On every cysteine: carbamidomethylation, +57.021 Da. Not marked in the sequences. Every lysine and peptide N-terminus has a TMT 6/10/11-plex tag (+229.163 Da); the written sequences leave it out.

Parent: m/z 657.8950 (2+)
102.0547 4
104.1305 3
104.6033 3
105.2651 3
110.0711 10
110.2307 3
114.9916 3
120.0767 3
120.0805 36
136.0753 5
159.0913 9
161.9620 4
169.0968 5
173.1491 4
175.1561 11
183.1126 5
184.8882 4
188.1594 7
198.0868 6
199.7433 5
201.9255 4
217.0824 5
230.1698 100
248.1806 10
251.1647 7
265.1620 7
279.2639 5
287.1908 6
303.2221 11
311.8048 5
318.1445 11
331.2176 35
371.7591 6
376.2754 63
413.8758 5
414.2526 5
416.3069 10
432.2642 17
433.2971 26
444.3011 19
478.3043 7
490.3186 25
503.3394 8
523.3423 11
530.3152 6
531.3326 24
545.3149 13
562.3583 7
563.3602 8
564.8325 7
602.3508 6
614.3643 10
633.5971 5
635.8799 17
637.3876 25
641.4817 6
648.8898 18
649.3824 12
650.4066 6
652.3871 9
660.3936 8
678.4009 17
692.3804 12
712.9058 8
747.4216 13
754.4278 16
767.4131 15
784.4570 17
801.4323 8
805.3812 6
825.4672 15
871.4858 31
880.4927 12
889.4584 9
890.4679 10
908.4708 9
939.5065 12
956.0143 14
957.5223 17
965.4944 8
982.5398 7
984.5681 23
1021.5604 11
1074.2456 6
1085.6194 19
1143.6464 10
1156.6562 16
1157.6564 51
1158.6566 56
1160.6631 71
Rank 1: TLSFFNK, 99%
Share of listed intensity explained: 42%
Cleavages seen: 6 of 6
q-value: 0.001
Species: Felis catus
Order not fixed by the main ion series: none
Annotation: whole tag 230.1698; y1 376.2754; imm(F) 120.0805; b1 331.2176; y5 871.4858; y2 490.3186; y3 637.3876; b3 531.3326; y6 984.5681; b2 444.3011; prec-H2O^2 648.8898; y4 784.4570; b4 678.4009; b5 825.4672; b6 939.5065; prec-NH3^2 649.3824; a1 303.2221; a2 416.3069; a3 503.3394; b4-H2O 660.3936; a4 650.4066

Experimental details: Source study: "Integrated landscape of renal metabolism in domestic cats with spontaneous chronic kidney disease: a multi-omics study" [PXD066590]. Sample species: Felis catus. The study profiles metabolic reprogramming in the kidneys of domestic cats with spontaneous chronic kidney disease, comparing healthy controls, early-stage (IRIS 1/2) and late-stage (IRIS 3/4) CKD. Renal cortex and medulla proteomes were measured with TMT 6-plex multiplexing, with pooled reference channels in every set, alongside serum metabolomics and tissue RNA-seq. Conditions of this sample: material: kidney medulla. Enzyme: trypsin. Instrument = Orbitrap Fusion Lumos.